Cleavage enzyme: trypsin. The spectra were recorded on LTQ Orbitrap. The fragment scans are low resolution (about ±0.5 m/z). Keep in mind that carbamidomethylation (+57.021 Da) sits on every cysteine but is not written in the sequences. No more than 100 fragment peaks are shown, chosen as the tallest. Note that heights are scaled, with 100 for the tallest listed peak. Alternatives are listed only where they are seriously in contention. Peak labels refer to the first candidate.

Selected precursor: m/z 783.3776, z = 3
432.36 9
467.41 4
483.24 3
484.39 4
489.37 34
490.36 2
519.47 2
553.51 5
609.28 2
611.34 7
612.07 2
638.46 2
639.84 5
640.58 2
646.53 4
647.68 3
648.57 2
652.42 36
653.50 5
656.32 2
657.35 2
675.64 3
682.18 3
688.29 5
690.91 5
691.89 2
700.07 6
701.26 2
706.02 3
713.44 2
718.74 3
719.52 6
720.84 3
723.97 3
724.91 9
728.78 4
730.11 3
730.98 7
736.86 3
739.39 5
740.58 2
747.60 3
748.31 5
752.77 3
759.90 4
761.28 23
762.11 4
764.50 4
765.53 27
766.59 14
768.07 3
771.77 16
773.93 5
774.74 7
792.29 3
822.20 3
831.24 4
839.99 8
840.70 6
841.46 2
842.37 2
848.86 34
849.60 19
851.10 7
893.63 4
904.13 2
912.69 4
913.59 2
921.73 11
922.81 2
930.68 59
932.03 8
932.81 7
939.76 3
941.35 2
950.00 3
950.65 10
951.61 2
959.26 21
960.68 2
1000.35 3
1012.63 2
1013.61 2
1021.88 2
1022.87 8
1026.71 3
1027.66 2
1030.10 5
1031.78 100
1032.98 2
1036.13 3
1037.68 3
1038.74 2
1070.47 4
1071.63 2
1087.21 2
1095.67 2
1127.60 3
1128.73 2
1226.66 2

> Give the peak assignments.
y4 (432.36); y5 (489.37); y6 (652.42); y7 (765.53); y8 (893.63); y9 (950.65); y10 (1037.68); y20^2 (1031.78); b10 (1070.47); b11 (1127.60); b17^2 (848.86); b18^2 (930.68); b19^2 (959.26); y21-18^3 (724.91); b17-18^2 (839.99); b18-18^2 (921.73); y20-18^2 or y20-17^2 (1022.87); y5 iso1 (490.36); y6 iso1 (653.50); y7 iso1 (766.59); y9 iso1 (951.61); y10 iso1 (1038.74); b10 iso1 (1071.63); b11 iso1 (1128.73)

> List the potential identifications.
SAQPSPHYMAGPSSGQIYGPGPR[+6.0201]
Match probability: 99%